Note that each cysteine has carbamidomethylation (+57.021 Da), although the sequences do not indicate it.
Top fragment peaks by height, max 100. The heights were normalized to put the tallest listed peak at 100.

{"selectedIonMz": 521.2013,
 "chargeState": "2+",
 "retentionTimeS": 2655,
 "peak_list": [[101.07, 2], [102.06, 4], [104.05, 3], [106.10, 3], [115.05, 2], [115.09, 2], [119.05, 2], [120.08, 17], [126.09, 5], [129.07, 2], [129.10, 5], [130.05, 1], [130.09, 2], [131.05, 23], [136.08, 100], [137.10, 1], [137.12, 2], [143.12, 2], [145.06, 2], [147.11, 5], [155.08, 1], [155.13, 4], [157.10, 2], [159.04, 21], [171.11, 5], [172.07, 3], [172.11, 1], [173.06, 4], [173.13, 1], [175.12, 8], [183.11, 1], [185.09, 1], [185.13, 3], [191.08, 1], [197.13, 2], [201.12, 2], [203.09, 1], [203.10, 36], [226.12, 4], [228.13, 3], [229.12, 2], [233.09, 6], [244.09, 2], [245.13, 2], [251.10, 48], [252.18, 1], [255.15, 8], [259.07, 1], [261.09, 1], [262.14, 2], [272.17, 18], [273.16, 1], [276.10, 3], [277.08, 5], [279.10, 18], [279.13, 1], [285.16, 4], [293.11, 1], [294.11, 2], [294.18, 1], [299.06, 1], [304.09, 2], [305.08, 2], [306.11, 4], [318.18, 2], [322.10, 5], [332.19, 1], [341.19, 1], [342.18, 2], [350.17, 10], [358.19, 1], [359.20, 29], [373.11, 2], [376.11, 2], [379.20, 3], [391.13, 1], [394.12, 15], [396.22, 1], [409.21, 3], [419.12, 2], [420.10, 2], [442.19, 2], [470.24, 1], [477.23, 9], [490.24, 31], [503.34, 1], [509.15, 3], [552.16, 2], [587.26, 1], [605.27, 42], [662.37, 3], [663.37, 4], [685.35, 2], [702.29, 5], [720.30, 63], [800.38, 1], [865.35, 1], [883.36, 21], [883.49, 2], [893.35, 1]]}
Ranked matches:
#1 [+43.0058]-DYDDMSPR (confidence 99%)
Error: +1.1 ppm; Organism: Homo sapiens; Neutral mass: 1040.388 Da; Order not shown by the fragments: none
Identified fragments: 175.12: y1; 272.17: y2; 359.20: y3; 490.24: y4; 605.27: y5; 720.30: y6; 883.36: y7; 442.19: y7²⁺; 159.04: b1; 322.10: b2; 552.16: b4; 255.15: y2-NH3; 341.19: y3-H2O; 342.18: y3-NH3; 587.26: y5-H2O; 702.29: y6-H2O; 865.35: y7-H2O; 304.09: b2-H2O; 419.12: b3-H2O; 131.05: a1; 294.11: a2; 157.10: int(SP-CO); 185.09: int(SP); 251.10: int(YD-CO); 279.10: int(YD); 394.12: int(YDD); 104.05: immonium M; 136.08: immonium Y

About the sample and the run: The biological source of the sample is Homo sapiens. SILAC-labelled rho0 and 143B.TK- cells mixed; proteome analysed unfractionated or pH-fractionated; peptides fractionated and TiO2-enriched for phosphopeptides; ubiquitin remnant enrichment; shotgun LC-MS/MS on Q Exactive. The sample was digested using trypsin. These are HCD spectra.